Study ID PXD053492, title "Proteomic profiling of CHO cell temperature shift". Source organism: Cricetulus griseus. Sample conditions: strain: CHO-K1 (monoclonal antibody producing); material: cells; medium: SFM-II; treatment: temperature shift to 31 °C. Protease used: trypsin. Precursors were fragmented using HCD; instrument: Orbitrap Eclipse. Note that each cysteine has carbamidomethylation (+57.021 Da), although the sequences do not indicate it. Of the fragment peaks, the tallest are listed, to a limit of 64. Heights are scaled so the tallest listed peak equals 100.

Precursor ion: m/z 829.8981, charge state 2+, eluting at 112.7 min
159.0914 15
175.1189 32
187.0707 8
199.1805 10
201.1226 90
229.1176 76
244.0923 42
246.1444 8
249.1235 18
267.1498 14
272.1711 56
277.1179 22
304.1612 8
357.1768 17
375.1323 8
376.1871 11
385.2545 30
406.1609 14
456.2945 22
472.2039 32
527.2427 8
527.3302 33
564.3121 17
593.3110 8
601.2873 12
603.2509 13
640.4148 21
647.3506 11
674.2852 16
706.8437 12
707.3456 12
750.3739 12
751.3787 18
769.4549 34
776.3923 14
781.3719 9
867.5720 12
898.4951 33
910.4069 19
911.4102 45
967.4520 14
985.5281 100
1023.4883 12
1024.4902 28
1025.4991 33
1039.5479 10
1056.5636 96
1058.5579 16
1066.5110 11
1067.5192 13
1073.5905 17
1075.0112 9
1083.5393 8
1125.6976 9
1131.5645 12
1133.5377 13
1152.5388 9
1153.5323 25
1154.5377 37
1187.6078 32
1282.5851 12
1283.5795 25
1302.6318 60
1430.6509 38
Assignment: DLQDMASEEIAALPR
Estimated confidence: 99%
Not ruled out: none
Modifications: none
Elemental formula: C69H115N19O26S
Calculated monoisotopic mass: 1657.7981 Da
Precursor mass error: -9.9 ppm
Matched intensity: 57%
Backbone bonds with an ion: 13 of 14
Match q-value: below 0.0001
Precursor neutral mass: 1657.782 Da
Order not fixed by the main ion series: D1-L2
Ions assigned:
y1 175.1189
a2 201.1226
b2 229.1176
int. QD 244.0923
y2 272.1711
b3 357.1768
int. QDM 375.1323
y3 385.2545
y4 456.2945
b4 472.2039
y5 527.3302
b5 603.2509
y6 640.4148
b6 674.2852
y13-H2O++ 706.8437
y13-NH3++ 707.3456
y7 769.4549
y8 898.4951
y9 985.5281
y10-NH3 1039.5479
y10 1056.5636
y11 1187.6078
y12 1302.6318
Probably mixed in: VEFEELCADLFER/2 at m/z 828.88, with y2 304.1612, b3 376.1871, y4 564.3121, y6 750.3739, y7 910.4069, y8 1023.4883, y9 1152.5388